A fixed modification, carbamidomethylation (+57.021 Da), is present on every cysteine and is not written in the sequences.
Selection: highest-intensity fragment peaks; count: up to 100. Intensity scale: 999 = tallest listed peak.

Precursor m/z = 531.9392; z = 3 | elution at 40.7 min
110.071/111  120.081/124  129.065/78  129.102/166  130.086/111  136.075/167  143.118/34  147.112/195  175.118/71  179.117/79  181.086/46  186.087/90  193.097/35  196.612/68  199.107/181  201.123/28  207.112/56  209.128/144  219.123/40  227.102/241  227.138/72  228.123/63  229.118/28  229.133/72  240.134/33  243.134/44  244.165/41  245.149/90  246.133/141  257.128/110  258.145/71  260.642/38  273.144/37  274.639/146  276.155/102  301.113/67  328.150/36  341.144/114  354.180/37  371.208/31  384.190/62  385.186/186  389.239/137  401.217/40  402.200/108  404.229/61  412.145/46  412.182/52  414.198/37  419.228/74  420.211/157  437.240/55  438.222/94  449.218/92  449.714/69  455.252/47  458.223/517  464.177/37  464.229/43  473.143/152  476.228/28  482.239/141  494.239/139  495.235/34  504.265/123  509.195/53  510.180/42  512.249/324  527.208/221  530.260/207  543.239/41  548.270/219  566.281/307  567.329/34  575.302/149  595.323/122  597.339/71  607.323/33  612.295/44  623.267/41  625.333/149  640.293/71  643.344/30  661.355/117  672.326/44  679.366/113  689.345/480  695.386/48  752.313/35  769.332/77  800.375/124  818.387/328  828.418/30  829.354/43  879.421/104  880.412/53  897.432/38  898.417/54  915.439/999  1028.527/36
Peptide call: K(+162.05)FQLPENADLEK
Certainty: 0.90
Modifications: a hexose on K1
Formula: C70H112N16O26
Theoretical neutral mass: 1592.7934 Da
Precursor mass error: +1.5 ppm
Explained intensity: 58%
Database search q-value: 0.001
Order not shown by the fragments: K1-F2
Labelled peaks: [(147.112, "y1+"), (276.155, "y2+"), (389.239, "y3+"), (504.265, "y4+"), (575.302, "y5+"), (689.345, "y6+"), (818.387, "y7+"), (915.439, "y8+"), (458.223, "y8++"), (1028.527, "y9+"), (438.222, "b2+"), (566.281, "b3+"), (679.366, "b4+"), (129.102, "y1-H2O+"), (130.086, "y1-NH3+"), (258.145, "y2-H2O+"), (800.375, "y7-H2O+"), (897.432, "y8-H2O+"), (898.417, "y8-NH3+"), (449.218, "y8-H2O++"), (449.714, "y8-NH3++"), (420.211, "b2-H2O+"), (548.270, "b3-H2O+"), (274.639, "b3-H2O++"), (661.355, "b4-H2O+"), (186.087, "int NA"), (199.107, "int PE-CO"), (201.123, "int DL-CO"), (227.102, "int PE"), (229.118, "int DL"), (243.134, "int LE"), (301.113, "int NAD"), (341.144, "int PEN"), (412.182, "int PENA"), (414.198, "int NADL"), (527.208, "int PENAD"), (640.293, "int PENADL"), (120.081, "F immonium")]

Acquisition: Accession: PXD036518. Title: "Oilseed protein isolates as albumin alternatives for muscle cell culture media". Sample details: organism: Brassica napus; material: rapeseed protein isolate; extract: alkaline extraction, acid precipitation, soluble at pH 7.2, ultrafiltration 3 kDa. Digestion of the proteins employed trypsin. Fragmentation was carried out by HCD, with Orbitrap Exploris 480 as the instrument.